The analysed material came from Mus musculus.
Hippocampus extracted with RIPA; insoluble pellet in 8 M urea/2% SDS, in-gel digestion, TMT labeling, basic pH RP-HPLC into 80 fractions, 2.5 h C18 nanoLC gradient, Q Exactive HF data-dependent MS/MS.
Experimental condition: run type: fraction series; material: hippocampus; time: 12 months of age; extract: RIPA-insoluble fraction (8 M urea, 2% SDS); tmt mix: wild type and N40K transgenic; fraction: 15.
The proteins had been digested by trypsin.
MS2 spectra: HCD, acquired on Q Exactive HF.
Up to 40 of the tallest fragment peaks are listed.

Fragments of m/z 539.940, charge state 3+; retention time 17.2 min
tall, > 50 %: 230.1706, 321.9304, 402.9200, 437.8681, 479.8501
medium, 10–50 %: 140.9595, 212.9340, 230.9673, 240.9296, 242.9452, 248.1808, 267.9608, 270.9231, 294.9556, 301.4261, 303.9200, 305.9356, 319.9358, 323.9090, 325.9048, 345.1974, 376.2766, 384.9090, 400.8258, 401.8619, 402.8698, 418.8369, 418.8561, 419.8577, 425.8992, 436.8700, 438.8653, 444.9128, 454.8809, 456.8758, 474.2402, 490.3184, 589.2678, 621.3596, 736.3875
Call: (tmt)-DEDRHDMNK(tmt)
P(correct): 90%
Not ruled out: n/a
Calculated monoisotopic mass: 1616.7982 Da | Backbone bonds with an ion: 7 of 8 | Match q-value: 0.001 | Species: Mus musculus | Neutral mass: 1616.798 Da | Order taken from the database: R4-H5
Fragment ions:
230.1706 cleaved tag
345.1974 b1+
376.2766 y1+
474.2402 b2+
490.3184 y2+
589.2678 b3+
621.3596 y3+
736.3875 y4+